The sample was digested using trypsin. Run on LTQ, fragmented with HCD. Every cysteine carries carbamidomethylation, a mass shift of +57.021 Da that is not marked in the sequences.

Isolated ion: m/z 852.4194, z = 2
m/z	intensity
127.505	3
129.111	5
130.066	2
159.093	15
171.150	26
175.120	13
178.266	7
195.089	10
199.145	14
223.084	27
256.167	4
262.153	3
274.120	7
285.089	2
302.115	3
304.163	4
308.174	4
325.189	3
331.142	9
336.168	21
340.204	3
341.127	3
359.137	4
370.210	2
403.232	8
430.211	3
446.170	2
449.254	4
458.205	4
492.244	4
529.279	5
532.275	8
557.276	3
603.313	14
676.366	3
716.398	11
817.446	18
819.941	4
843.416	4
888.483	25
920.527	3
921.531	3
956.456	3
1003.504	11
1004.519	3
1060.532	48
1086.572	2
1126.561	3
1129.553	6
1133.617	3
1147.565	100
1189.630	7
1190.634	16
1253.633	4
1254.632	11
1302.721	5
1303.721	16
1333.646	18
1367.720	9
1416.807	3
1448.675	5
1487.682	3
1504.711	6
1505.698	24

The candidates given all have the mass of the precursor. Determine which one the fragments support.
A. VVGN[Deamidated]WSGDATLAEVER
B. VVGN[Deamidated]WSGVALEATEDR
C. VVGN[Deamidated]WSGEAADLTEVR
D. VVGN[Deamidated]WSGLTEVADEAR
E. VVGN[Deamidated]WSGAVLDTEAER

A, peptide VVGN[Deamidated]WSGDATLAEVER.

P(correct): 99%
Ion assignments:
y11: 1147.565
y10: 1060.532
a2: 171.150
y8: 888.483
y14: 1505.698
y12: 1333.646
y7: 817.446
imm(W): 159.093
y5: 603.313
b2: 199.145
y1: 175.120
y9: 1003.504
y6: 716.398
internal-WSG: 331.142
y3: 403.232
y4: 532.275
internal-WS: 274.120
y11-H2O: 1129.553
y13: 1448.675
a5: 529.279
internal-GN[Deamidated]W: 359.137
y2: 304.163
precursor-H2O 2+: 843.416
internal-VGN[Deamidated]W: 458.205
b3: 256.167
y14-H2O: 1487.682
internal-N[Deamidated]W: 302.115
b5: 557.276
internal-GN[Deamidated]WS: 446.170